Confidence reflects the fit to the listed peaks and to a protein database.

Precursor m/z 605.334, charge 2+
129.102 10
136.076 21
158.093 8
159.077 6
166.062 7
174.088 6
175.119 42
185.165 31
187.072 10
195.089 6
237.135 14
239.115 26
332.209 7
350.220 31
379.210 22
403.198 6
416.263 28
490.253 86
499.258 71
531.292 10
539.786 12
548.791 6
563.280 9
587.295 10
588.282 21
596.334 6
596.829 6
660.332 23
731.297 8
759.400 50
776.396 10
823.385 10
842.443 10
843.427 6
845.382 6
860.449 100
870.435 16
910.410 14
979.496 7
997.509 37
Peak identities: y1 +R 175.119, y3 +LQ 416.263, y4 +D 531.292, y5 +E 660.332, y6 +V 759.400, y7 +T 860.449, y8 +H 997.509, y8++ 499.258, y9++ +V 548.791, b3 +IVH 350.220, y1-NH3 158.093, y7-H2O 842.443, y7-NH3 843.427, y8-H2O 979.496, y8-H2O++ 490.253, y9-H2O++ 539.786, b3-H2O 332.209, b7-H2O 776.396, a2 185.165, p-H2O++ 596.334, internal VH 237.135, internal HT 239.115
Peptide: IVHTVEDLQR, probability 0.99
Chemical formula: C52H88N16O17 | Monoisotopic mass: 1208.6513 Da | Share of listed intensity explained: 76% | Bond coverage: 8 of 9 | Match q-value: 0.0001

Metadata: Material from Bombyx mori was analysed. Sample conditions: material: whole animal; time: pupa, day 3 post-pupation; stage: pupa. Proteins were subjected to digestion with trypsin. How were the spectra acquired? On Orbitrap Exploris 480, using HCD.